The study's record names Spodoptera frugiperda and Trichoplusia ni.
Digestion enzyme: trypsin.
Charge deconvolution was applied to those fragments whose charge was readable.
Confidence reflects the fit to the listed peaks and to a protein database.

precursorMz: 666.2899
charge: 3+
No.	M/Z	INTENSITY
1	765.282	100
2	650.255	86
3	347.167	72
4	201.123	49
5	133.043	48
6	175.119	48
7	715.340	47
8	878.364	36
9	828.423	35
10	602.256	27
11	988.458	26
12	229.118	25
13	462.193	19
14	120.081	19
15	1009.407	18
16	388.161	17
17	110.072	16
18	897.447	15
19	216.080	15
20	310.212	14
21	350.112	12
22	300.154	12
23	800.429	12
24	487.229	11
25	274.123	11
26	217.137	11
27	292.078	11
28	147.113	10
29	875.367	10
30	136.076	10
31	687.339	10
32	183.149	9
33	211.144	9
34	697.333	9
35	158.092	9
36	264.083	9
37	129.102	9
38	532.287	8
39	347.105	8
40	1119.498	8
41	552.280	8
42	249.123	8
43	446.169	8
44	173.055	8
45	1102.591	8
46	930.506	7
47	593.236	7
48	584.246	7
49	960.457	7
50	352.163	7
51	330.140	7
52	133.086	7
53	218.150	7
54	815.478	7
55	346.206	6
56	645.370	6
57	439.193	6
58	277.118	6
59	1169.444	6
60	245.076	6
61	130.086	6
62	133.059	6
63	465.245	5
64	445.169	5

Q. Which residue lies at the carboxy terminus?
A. Arginine, written R.

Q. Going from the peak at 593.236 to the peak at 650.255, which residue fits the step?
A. The spacing comes out at 57.019. That corresponds to glycine (G), residue mass 57.021.

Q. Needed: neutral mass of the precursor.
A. 1995.848 Da, found by subtracting 1.00728 from the m/z and multiplying the difference by 3.

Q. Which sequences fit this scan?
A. YSHVDLIC[+57.0215]MIDGMDGDR
Assignment confidence: 0.99
Other contenders: none

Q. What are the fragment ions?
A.
175.119 → y1
347.167 → y3
462.193 → y4
593.236 → y5
650.255 → y6
765.282 → y7
878.364 → y8
1009.407 → y9
1169.444 → y10
388.161 → b3
487.229 → b4
602.256 → b5
715.340 → b6
828.423 → b7
988.458 → b8
1119.498 → b9
158.092 → y1-NH3
330.140 → y3-NH3
445.169 → y4-NH3
584.246 → b5-H2O
697.333 → b6-H2O
800.429 → a7
960.457 → a8
173.055 → int. DG
201.123 → int. DL-CO
229.118 → int. DL
264.083 → int. C[+57.0215]M-CO
274.123 → int. IC[+57.0215]
292.078 → int. C[+57.0215]M
352.163 → int. HVD
439.193 → int. SHVD
465.245 → int. HVDL
110.072 → immonium H
133.043 → immonium C(cam)
136.076 → immonium Y

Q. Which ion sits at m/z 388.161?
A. Assignment for m/z 388.161: b3, i.e. the first 3 residues (YSH), charge 1+.

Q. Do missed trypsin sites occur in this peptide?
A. The peptide contains none.

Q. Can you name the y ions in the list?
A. y1, y3, y4, y5, y6, y7, y8, y9 and y10.

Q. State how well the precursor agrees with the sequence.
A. The calculated m/z equals 666.2902; accordingly, the error equals -0.5 ppm.